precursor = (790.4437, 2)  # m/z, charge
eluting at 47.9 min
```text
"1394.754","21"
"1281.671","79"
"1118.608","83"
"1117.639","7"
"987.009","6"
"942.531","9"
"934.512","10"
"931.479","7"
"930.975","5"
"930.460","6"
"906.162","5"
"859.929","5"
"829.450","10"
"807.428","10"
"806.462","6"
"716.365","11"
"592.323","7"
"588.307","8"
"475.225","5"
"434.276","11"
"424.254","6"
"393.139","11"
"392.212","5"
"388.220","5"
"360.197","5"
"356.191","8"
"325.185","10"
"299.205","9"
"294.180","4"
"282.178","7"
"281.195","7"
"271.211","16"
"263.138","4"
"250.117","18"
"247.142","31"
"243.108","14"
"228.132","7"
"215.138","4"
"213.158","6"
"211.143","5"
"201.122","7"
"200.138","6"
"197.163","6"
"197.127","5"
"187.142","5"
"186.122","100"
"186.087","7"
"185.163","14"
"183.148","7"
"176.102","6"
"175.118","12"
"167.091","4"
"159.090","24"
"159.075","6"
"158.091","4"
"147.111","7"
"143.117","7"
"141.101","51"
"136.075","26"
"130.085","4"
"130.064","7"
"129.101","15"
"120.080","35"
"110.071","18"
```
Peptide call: K[Carbamidomethyl]IYPTIWWLFR (about even) or [Carbamidomethyl]-KIYPTIWWLFR (less likely)
Positional isomers that this scan does not fully resolve.
Neutral mass: 1578.873 Da
Fragment matches (best match):
```text
"1394.754","21" = y10
"1281.671","79" = y9
"1118.608","83" = y8
"1117.639","7" = none
"987.009","6" = none
"942.531","9" = none
"934.512","10" = none
"931.479","7" = none
"930.975","5" = none
"930.460","6" = none
"906.162","5" = none
"859.929","5" = none
"829.450","10" = none
"807.428","10" = y5
"806.462","6" = none
"716.365","11" = none
"592.323","7" = none
"588.307","8" = none
"475.225","5" = none
"434.276","11" = a3
"424.254","6" = none
"393.139","11" = none
"392.212","5" = none
"388.220","5" = none
"360.197","5" = none
"356.191","8" = none
"325.185","10" = none
"299.205","9" = b2
"294.180","4" = none
"282.178","7" = b2-NH3
"281.195","7" = b2-H2O
"271.211","16" = a2
"263.138","4" = none
"250.117","18" = none
"247.142","31" = none
"243.108","14" = none
"228.132","7" = none
"215.138","4" = none
"213.158","6" = none
"211.143","5" = none
"201.122","7" = none
"200.138","6" = none
"197.163","6" = none
"197.127","5" = none
"187.142","5" = none
"186.122","100" = none
"186.087","7" = none
"185.163","14" = none
"183.148","7" = none
"176.102","6" = none
"175.118","12" = y1
"167.091","4" = none
"159.090","24" = Imm-W
"159.075","6" = none
"158.091","4" = y1-NH3
"147.111","7" = none
"143.117","7" = none
"141.101","51" = none
"136.075","26" = Imm-Y
"130.085","4" = none
"130.064","7" = none
"129.101","15" = none
"120.080","35" = Imm-F
"110.071","18" = none
```

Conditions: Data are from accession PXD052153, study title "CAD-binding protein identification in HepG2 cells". organism=Homo sapiens. The proteins were cleaved with trypsin. The mass spectrometer used was Q Exactive, with HCD as the fragmentation method.